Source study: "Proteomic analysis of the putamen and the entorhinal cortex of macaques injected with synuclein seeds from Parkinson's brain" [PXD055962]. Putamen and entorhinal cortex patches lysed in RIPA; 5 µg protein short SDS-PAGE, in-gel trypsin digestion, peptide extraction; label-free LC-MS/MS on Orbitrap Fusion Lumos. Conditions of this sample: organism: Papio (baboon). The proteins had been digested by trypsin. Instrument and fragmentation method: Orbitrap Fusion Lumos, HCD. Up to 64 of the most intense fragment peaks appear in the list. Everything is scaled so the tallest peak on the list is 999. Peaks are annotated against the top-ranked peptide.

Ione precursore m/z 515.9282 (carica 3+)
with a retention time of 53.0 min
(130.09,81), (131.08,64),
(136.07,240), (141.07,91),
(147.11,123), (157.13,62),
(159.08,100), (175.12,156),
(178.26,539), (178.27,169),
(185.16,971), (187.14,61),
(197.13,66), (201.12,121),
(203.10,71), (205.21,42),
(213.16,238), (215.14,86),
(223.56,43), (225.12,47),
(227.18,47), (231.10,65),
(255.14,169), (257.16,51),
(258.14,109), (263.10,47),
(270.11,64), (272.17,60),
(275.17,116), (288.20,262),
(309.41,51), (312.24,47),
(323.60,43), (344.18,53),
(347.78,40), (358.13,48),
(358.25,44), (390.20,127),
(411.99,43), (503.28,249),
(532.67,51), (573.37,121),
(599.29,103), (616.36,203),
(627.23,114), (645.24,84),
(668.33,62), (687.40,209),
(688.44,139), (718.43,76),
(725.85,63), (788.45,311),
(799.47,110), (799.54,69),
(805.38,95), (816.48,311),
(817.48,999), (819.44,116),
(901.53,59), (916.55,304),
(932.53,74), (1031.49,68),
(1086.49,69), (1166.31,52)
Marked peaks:
147.11	y1
275.17	y2
390.20	y3
503.28	y4
616.36	y5
687.40	y6
788.45	y7
901.53	y8
159.08	b2
645.24	b7
130.09	y1-NH3
257.16	y2-H2O
258.14	y2-NH3
141.07	b2-H2O
270.11	b3-H2O
627.23	b7-H2O
131.08	a2
358.13	internal-GDGQ
Assignment: GTEGDGQITAILDQK, confident
Modified residues: none
Calculated mass: 1544.7682 Da
Backbone bonds with an ion: 9 of 14
Observed mass: 1544.763 Da
Order not fixed by the main ion series: G1-T2, E3-Q7